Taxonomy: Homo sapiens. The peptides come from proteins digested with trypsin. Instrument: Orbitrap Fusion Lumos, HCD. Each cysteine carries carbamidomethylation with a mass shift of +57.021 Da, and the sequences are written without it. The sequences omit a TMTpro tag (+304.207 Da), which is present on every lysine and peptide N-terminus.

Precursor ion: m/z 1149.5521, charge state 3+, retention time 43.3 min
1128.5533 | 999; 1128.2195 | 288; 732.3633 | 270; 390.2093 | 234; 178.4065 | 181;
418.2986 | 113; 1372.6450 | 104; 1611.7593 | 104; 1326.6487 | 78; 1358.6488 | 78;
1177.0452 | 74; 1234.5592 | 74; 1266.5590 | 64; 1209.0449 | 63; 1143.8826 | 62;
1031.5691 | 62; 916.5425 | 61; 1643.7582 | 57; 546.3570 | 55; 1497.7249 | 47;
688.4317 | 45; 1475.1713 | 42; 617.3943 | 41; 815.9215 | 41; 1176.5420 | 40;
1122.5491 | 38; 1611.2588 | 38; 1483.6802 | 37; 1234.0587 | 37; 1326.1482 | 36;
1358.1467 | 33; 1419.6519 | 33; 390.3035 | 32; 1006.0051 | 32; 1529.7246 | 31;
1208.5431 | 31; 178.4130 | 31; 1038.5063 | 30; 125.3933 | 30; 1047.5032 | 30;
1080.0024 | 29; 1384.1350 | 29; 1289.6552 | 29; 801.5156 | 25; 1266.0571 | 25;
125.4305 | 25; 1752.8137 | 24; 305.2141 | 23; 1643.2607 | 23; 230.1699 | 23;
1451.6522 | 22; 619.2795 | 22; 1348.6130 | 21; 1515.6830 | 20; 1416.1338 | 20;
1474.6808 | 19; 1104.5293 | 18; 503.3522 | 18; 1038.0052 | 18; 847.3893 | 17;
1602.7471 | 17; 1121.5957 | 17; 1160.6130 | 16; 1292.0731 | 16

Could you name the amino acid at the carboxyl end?
Arginine, i.e. R.

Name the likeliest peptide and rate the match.
LQAALDDEEAGGRPAM[+15.9949]EPGNGSLDLGGDSAGR
P(correct): 0.99

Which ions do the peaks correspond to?
1128.5533 precursor-CH4SO+++ M+1
1128.2195 precursor-CH4SO+++
732.3633 y8
390.2093 y4
418.2986 b1
1372.6450 y15
1358.6488 b24++ M+1
1177.0452 y25-CH4SO++ M+1
1234.5592 y26-CH4SO++ M+1
1266.5590 y26++ M+1
1209.0449 y25++ M+1
1143.8826 precursor-NH3+++
1031.5691 b7
916.5425 b6
546.3570 b2
688.4317 b4
617.3943 b3
815.9215 b13++
1176.5420 y25-CH4SO++
1483.6802 y16-H2O
1234.0587 y26-CH4SO++
1358.1467 b24++
390.3035 a1
1208.5431 y25++
1038.5063 b17++ M+1
1047.5032 y11
1289.6552 b9
801.5156 b5
1266.0571 y26++
1752.8137 y19-CH4SO
305.2141 whole tag
619.2795 y7
1104.5293 y12
1038.0052 b17++
847.3893 y9
1160.6130 b8

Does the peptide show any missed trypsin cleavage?
No site was missed.

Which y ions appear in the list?
y4, y7, y8, y9, y11, y12, y15, y25 and y26.

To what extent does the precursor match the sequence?
The theoretical m/z is 1149.5520, which gives an error of +0.1 ppm.